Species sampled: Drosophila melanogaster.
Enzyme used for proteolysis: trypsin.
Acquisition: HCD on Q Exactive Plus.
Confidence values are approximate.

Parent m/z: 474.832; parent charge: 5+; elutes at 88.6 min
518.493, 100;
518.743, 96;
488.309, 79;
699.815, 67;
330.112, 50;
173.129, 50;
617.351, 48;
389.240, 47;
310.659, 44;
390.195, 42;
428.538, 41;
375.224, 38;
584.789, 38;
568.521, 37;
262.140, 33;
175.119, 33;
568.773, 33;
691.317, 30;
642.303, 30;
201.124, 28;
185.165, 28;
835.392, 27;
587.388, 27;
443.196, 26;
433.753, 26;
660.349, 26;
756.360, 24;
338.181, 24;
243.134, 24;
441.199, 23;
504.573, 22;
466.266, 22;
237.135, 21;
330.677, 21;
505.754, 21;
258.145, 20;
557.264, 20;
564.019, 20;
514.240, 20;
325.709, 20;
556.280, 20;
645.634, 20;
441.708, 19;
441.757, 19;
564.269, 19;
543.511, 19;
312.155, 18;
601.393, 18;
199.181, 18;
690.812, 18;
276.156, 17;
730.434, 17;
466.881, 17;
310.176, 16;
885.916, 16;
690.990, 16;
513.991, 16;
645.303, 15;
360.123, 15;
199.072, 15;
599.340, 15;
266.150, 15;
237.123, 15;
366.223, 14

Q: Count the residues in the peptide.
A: 21 residues in total.

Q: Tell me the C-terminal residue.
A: Arginine, written R.

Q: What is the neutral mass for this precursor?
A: The calculation (m/z − 1.00728) × 5 returns 2369.124 Da.

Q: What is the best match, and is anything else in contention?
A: VTVHYTGTLDDGTKFDSSRDR
Confidence in the match: confident, 99%

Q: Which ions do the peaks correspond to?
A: 699.815 y12++, 173.129 a2, 310.659 y5++, 390.195 y10+++, 428.538 y11+++, 584.789 y10++, 175.119 y1, 642.303 y11++, 201.124 b2, 835.392 y15++, 756.360 y13++, 338.181 int(TVH), 504.573 y13+++, 505.754 y8++, 557.264 y15+++, 556.280 y9++, 645.634 y17+++ M+1, 441.708 y7++, 690.812 y12-H2O++, 466.881 y12+++, 885.916 y16++, 690.990 y18+++, 645.303 y17+++

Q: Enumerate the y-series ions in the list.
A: y1, y5, y7, y8, y9, y10, y11, y12, y13, y15, y16, y17 and y18.

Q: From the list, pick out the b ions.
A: b2.

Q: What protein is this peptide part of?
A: Peptidyl-prolyl cis-trans isomerase Fkbp12 (Fkbp12, P48375), residues 23 to 43.

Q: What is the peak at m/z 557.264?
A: m/z 557.264 is due to y15+++, that is, the last 15 residues (GTLDDGTKFDSSRDR), charge 3+.